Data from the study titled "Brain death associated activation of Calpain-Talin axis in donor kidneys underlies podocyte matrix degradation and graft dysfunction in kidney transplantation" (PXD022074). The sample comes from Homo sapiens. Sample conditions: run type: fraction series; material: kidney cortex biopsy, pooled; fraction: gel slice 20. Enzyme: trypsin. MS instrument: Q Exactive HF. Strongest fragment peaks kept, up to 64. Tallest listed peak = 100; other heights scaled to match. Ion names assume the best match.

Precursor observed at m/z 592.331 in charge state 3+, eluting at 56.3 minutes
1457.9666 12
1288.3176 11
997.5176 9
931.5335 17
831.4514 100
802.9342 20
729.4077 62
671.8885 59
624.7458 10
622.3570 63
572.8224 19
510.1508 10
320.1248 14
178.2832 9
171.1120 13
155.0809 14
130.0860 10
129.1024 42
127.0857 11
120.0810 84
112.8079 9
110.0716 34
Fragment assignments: 572.8224 [y11^2], 622.3570 [y12^2 +V], 671.8885 [y13^2 +V], 729.4077 [y14^2 +D], 802.9342 [y15^2 +F], 831.4514 [y16^2 +G], 171.1120 [b2 +IG], 127.0857 [int. GP-CO], 155.0809 [int. GP], 320.1248 [int. GFD], 120.0810 [F immonium]
Best match: IGFDVVTLSGTRGPLSR
Match probability: 0.90
Share of listed intensity explained: 73%
Bond coverage: 6 of 16
Source protein: Cancer-related nucleoside-triphosphatase (NTPCR, Q9BSD7)
Position in protein: 48-64
Observed mass: 1773.971 Da